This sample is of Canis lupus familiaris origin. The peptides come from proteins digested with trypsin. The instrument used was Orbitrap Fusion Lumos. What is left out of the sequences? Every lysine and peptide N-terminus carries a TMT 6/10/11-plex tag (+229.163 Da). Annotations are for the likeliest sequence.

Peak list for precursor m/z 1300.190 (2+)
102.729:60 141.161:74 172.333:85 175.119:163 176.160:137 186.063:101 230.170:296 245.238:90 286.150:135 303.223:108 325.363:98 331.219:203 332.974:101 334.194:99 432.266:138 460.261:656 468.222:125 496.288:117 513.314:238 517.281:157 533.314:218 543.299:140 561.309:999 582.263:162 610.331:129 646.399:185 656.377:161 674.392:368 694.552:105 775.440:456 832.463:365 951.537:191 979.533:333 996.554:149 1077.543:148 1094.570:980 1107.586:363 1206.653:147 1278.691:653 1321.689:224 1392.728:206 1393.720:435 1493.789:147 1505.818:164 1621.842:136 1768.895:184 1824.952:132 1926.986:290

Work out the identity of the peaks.
175.119 y1 | 513.314 y4 | 1094.570 y10 | 1278.691 y12 | 1393.720 y13 | 1824.952 y17 | 331.219 b1 | 460.261 b2 | 561.309 b3 | 674.392 b4 | 775.440 b5 | 832.463 b6 | 979.533 b7 | 1107.586 b8 | 1206.653 b9 | 1321.689 b10 | 1392.728 b11 | 1505.818 b12 | 286.150 y2-NH3 | 496.288 y4-NH3 | 610.331 y5-NH3 | 1077.543 y10-NH3 | 543.299 b3-H2O | 656.377 b4-H2O | 303.223 a1 | 432.266 a2 | 533.314 a3 | 646.399 a4 | 951.537 a7 | 468.222 int PANGQ | 582.263 int PANGQN | 230.170 tag ion

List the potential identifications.
TETITGFQVDAIPANGQNPIQR (very strong, 99%)

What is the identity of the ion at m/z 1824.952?
m/z 1824.952, ion y17, the last 17 residues (GFQVDAIPANGQNPIQR), charge 1+.

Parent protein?
Fibronectin (FN1, Q28275), residues 1787 to 1808 (shared; other genes: 2).